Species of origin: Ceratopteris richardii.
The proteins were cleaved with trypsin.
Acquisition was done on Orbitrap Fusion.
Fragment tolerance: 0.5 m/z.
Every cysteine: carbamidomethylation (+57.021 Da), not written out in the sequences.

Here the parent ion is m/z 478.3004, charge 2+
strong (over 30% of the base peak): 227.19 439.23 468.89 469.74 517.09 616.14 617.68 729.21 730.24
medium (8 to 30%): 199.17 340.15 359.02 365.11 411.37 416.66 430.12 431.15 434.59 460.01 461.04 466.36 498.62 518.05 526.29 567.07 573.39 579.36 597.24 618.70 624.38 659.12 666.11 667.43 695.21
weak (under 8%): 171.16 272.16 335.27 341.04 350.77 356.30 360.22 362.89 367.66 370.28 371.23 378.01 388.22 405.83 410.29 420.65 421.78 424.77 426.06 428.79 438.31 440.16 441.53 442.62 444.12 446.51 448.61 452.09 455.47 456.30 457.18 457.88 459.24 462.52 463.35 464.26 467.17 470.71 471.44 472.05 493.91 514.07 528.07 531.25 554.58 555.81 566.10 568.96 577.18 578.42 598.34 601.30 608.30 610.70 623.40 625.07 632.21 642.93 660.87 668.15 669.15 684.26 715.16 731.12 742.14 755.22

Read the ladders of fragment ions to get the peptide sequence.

For the precursor at m/z 478.3004 in charge state 2+, the neutral mass is 954.586 Da.

The y ladder begins at 19.018 (water plus a proton) and is read from the C-terminus:
y2 272.16: +253.14 = possibly P + R (order not shown)
y3 359.02: +86.86 = S
y4 430.12: +71.10 = A
y5 517.09: +86.97 = S
y6 616.14: +99.05 = V
y7 729.21: +113.07 = L/I
Taking the last y ion from MH+ leaves 226.38 = possibly E + P, or L/I + L/I (order not shown)

Reading from the N-terminal end, the b series starts at a proton (1.007):
b2 227.19: +226.18 = possibly E + P, or L/I + L/I (order not shown)
b3 340.15: +112.96 = L/I
b4 439.23: +99.08 = V
b5 526.29: +87.06 = S
b6 597.24: +70.95 = A
b7 684.26: +87.02 = S
Last b ion to MH+ minus water: 253.32 = possibly P + R (order not shown)

So far the sequence reads [gap 226.18]LVSAS[gap 253.14], with masses in place of the unread parts. L is written for L/I.

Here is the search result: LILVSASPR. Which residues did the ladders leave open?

226.18 Da is LI, whose residues add up to 226.168.
253.14 Da is PR, whose residues add up to 253.154.
Total: 954.586 Da calculated, 954.586 Da from the precursor.

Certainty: high, 99%
Explained peaks:
729.21	y7
468.89	precursor-H2O^2
517.09	y5
616.14	y6
439.23	b4
730.24	y7 13C
227.19	b2
340.15	b3
199.17	a2
365.11	y7^2
430.12	y4
597.24	b6
359.02	y3
518.05	y5 13C
526.29	b5
579.36	b6-H2O
272.16	y2
684.26	b7
360.22	y3 13C
440.16	b4 13C